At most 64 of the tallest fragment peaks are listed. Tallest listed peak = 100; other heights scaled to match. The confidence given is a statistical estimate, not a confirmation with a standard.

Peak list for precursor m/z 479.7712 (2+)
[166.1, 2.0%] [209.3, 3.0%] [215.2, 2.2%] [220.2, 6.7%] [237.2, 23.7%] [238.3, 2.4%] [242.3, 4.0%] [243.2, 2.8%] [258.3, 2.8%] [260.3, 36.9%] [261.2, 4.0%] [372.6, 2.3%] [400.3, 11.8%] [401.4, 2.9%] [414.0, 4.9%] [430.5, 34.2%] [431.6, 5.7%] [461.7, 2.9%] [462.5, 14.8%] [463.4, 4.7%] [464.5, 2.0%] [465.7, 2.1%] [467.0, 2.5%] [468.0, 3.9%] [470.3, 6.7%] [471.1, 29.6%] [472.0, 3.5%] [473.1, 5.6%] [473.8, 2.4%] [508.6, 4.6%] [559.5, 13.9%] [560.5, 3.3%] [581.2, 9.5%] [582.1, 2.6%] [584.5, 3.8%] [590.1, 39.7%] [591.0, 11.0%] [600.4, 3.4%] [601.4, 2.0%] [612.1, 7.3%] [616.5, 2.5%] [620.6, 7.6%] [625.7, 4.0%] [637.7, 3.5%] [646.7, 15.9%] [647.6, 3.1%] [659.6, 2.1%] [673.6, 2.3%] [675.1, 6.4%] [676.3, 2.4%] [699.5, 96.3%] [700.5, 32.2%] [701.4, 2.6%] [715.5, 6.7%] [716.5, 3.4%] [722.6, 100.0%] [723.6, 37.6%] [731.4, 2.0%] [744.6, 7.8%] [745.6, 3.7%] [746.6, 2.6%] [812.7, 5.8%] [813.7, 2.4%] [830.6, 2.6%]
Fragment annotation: 260.3 y2 +LK, 559.5 y5 +ALD, 722.6 y6 +Y, 430.5 y7 2+ +H, 237.2 b2 +VH, 400.3 b3 +Y, 584.5 b5 +AL, 699.5 b6 +D, 812.7 b7 +L, 242.3 y2-H2O, 209.3 a2, 471.1 precursor-H2O 2+, 401.4 b3 iso1, 560.5 y5 iso1, 700.5 b6 iso1, 723.6 y6 iso1, 813.7 b7 iso1
Possible peptides:
  VHYALDLK, 99%
PTMs: none
Error: -0.5 ppm
Explained intensity: 64%
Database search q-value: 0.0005
Neutral mass: 957.528 Da
Order not fixed by the main ion series: A4-L5

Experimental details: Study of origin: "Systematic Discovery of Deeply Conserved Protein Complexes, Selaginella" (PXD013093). Source organism: Selaginella moellendorffii. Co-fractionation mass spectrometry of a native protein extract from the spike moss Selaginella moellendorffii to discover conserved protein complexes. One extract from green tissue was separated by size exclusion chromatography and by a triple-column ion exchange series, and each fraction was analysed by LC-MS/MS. The sample: run type: fraction series; material: green tissue; extract: native protein extract, size exclusion chromatography; fraction: SEC fraction 23. Enzyme used for proteolysis: trypsin. Spectrometer: Orbitrap Fusion Lumos. Expect fragment mass errors of up to 0.5 m/z.